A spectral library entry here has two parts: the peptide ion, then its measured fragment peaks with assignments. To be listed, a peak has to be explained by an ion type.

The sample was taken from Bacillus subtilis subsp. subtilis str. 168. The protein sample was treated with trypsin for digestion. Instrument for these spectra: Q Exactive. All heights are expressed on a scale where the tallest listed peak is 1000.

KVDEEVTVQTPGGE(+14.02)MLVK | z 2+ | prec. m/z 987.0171
> [101.108, 32] [a1]
> [104.053, 47] [imm. M]
> [129.102, 655] [y1-H2O]
> [130.086, 111] [y1-NH3]
> [147.113, 253] [y1]
> [199.108, 22] [TP internal]
> [200.177, 60] [a2]
> [201.125, 20] [VT internal]
> [210.160, 33] [b2-H2O]
> [212.104, 56] [PGG internal]
> [228.171, 100] [b2]
> [230.114, 23] [QT internal]
> [245.077, 36] [DE internal]
> [246.181, 248] [y2]
> [325.188, 32] [b3-H2O]
> [327.167, 73] [QTP internal]
> [329.183, 30] [TVQ internal]
> [343.198, 200] [b3]
> [355.161, 113] [PGGE(+14.02) internal]
> [359.266, 119] [y3]
> [374.119, 148] [DEE internal]
> [444.249, 45] [a4]
> [454.232, 62] [b4-H2O]
> [472.239, 71] [b4]
> [473.187, 137] [VDEE internal]
> [486.203, 75] [PGGE(+14.02)M internal]
> [490.308, 141] [y4]
> [573.290, 68] [a5]
> [583.272, 111] [b5-H2O]
> [599.288, 141] [PGGE(+14.02)ML internal]
> [601.287, 181] [b5]
> [633.364, 28] [y5]
> [672.356, 141] [a6]
> [682.342, 33] [b6-H2O]
> [690.384, 56] [y6]
> [700.352, 381] [b6]
> [747.414, 42] [y7]
> [783.391, 101] [b7-H2O]
> [801.397, 161] [b7]
> [844.460, 1000] [y8]
> [882.456, 121] [b8-H2O]
> [900.468, 379] [b8]
> [945.509, 467] [y9]
> [1010.514, 24] [b9-H2O]
> [1011.502, 33] [b9-NH3]
> [1028.522, 170] [b9]
> [1056.550, 318] [y10-NH3]
> [1073.566, 309] [y10]
> [1111.563, 114] [b10-H2O]
> [1129.580, 307] [b10]
> [1172.633, 260] [y11]
> [1273.684, 748] [y12]
> [1372.750, 205] [y13]
> [1501.791, 79] [y14]
> [1614.785, 25] [b15]
> [1727.865, 44] [b16]
> [1745.877, 88] [y16]
Confidence: high, 90%